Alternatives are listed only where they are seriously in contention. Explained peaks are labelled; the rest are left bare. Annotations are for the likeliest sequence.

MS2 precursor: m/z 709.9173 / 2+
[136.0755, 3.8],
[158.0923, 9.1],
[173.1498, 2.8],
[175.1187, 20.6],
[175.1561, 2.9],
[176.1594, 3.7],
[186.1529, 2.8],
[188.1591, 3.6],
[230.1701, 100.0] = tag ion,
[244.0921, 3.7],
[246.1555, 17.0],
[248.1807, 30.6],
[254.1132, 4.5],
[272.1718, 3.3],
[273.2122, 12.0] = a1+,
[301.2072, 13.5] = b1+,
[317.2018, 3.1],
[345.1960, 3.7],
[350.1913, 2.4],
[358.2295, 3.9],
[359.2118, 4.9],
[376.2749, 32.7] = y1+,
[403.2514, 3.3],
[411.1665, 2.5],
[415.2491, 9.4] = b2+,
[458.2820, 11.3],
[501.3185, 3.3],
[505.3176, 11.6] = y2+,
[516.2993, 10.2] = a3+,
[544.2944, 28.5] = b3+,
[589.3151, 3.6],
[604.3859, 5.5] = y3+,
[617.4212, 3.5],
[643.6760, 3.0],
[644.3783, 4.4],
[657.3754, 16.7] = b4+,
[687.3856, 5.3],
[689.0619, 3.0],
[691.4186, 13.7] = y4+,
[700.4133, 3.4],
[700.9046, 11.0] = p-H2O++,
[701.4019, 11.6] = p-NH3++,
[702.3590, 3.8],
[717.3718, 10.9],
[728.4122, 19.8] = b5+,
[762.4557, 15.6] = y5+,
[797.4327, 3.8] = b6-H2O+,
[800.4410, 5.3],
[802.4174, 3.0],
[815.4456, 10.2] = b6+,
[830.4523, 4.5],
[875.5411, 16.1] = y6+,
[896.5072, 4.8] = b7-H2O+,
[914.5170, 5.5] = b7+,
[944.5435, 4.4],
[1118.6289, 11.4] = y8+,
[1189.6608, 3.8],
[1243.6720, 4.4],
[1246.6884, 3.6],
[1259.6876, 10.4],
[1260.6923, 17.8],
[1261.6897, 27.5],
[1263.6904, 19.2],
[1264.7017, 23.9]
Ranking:
1) [TMT6plex]-ANELASVEK[TMT6plex]	99%
Mods: a TMT 6/10/11-plex tag on the N-terminus and a TMT 6/10/11-plex tag on K9; Molecular formula: C56[13C]8H109N13[15N]2O20; Error: +1.3 ppm; Share of listed intensity explained: 54%; Measured neutral mass: 1417.820 Da

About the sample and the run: The sample analysed here came from Homo sapiens. Sample details: material: lung tissue; clinical group: never-smoker lung adenocarcinoma without EGFR or ALK alteration; extract: tryptic peptides, high-pH reversed-phase fraction, global proteome; fraction: 9. The protein sample was treated with trypsin for digestion. Instrument: Q Exactive (fragmentation by HCD).